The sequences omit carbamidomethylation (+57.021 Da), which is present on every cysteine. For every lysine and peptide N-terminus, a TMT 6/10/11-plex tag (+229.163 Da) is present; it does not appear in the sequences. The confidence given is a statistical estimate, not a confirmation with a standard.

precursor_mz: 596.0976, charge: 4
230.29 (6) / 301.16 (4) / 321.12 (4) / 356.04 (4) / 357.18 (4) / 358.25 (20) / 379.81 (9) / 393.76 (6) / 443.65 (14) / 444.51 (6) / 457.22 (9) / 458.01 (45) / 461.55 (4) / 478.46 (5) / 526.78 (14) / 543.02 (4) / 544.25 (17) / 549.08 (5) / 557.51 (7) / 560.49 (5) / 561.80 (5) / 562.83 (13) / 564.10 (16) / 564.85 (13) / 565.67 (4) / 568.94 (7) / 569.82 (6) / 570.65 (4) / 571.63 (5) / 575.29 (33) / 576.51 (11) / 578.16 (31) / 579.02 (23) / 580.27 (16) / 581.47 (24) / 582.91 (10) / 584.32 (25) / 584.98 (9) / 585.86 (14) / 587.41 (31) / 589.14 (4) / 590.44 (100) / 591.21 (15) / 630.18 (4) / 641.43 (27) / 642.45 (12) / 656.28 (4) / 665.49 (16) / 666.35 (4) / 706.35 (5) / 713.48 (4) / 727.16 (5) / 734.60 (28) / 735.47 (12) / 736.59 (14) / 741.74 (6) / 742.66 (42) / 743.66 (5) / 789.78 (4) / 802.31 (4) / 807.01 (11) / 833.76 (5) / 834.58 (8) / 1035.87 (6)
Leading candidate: KQAQPSCAPASRPPAK 99%
Chemical formula: C95[13C]12H180N27[15N]3O28S
Theoretical neutral mass: 2380.3618 Da
Precursor error: -0.2 ppm
Matched intensity: 26%
Species: Homo sapiens
Precursor neutral mass: 2380.361 Da
Annotation:
230.29 (6) ? / 301.16 (4) ? / 321.12 (4) ? / 356.04 (4) ? / 357.18 (4) ? / 358.25 (20) b_2^2+ or y_1-18 / 379.81 (9) ? / 393.76 (6) b_3^2+ / 443.65 (14) ? / 444.51 (6) ? / 457.22 (9) ? / 458.01 (45) b_4^2+ or y_11^3+ / 461.55 (4) ? / 478.46 (5) y_7^2+ / 526.78 (14) y_8^2+ / 543.02 (4) ? / 544.25 (17) y_3 / 549.08 (5) ? / 557.51 (7) ? / 560.49 (5) ? / 561.80 (5) ? / 562.83 (13) y_9^2+ / 564.10 (16) ? / 564.85 (13) ? / 565.67 (4) ? / 568.94 (7) ? / 569.82 (6) ? / 570.65 (4) ? / 571.63 (5) ? / 575.29 (33) ? / 576.51 (11) ? / 578.16 (31) ? / 579.02 (23) ? / 580.27 (16) ? / 581.47 (24) ? / 582.91 (10) ? / 584.32 (25) ? / 584.98 (9) ? / 585.86 (14) ? / 587.41 (31) b_1 / 589.14 (4) ? / 590.44 (100) ? / 591.21 (15) ? / 630.18 (4) ? / 641.43 (27) y_4 / 642.45 (12) ? / 656.28 (4) ? / 665.49 (16) b_8^2+ / 666.35 (4) ? / 706.35 (5) ? / 713.48 (4) ? / 727.16 (5) ? / 734.60 (28) y_12^2+ / 735.47 (12) ? / 736.59 (14) ? / 741.74 (6) ? / 742.66 (42) ? / 743.66 (5) ? / 789.78 (4) ? / 802.31 (4) ? / 807.01 (11) ? / 833.76 (5) ? / 834.58 (8) ? / 1035.87 (6) ?

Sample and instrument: The biological source of the sample is Homo sapiens. Proteins were proteolysed with trypsin. Setup: Orbitrap Fusion, CID. Expect fragment mass errors of up to 0.5 m/z.